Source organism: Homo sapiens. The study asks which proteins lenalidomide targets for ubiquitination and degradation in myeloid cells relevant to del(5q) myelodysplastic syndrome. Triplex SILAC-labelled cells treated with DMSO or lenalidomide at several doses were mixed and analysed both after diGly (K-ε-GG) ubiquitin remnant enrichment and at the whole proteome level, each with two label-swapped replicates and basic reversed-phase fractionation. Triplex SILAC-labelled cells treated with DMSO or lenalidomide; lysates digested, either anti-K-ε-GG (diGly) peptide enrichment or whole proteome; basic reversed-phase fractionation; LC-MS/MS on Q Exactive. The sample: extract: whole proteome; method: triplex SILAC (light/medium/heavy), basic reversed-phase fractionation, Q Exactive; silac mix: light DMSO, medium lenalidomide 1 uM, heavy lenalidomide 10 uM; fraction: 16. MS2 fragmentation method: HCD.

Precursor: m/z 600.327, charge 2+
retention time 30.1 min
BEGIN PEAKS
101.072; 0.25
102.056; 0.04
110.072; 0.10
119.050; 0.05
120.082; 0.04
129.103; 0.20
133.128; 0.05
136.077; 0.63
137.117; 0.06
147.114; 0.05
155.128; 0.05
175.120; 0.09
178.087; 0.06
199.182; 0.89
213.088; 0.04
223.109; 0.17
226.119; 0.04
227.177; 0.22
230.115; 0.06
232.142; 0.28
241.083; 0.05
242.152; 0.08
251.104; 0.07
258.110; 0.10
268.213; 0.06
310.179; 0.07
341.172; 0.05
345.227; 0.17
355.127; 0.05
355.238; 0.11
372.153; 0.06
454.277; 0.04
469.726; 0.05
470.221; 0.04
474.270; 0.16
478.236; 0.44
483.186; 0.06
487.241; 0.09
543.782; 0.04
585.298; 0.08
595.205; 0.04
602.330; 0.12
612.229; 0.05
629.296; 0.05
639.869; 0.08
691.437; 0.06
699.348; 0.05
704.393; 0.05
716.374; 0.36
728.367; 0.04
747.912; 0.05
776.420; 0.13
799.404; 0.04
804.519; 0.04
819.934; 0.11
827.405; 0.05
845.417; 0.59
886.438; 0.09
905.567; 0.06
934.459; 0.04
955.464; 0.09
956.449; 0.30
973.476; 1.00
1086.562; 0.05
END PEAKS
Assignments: {"y1 +R": 175.120, "y2 +G": 232.142, "y3 +L": 345.227, "y4 +E": 474.270, "y5 +Q": 602.330, "y6 +N": 716.374, "y7 +E": 845.417, "y8 +Q": 973.476, "y8++": 487.241, "y9 +I": 1086.562, "y9++": 543.782, "b2 +LI": 227.177, "b3 +Q": 355.238, "y5-NH3": 585.298, "y6-NH3": 699.348, "y7-H2O": 827.405, "y8-H2O": 955.464, "y8-NH3": 956.449, "y8-H2O++": 478.236, "a2": 199.182, "int. QE-CO": 230.115, "int. IQ": 242.152, "int. QE": 258.110, "int. QEN": 372.153, "imm(Q)": 101.072, "imm(E)": 102.056}
Proposed peptide: LIQENQELGR
Chance of being right: 0.99
Lower-ranked matches: none found
Modifications: none; Elemental formula: C50H86N16O18; Theoretical neutral mass: 1198.6306 Da; Cleavages seen: 9 of 9; Protein match: Pre-mRNA-splicing regulator WTAP (WTAP, Q15007); Taxon: Homo sapiens; Neutral mass: 1198.639 Da; Order not fixed by the main ion series: none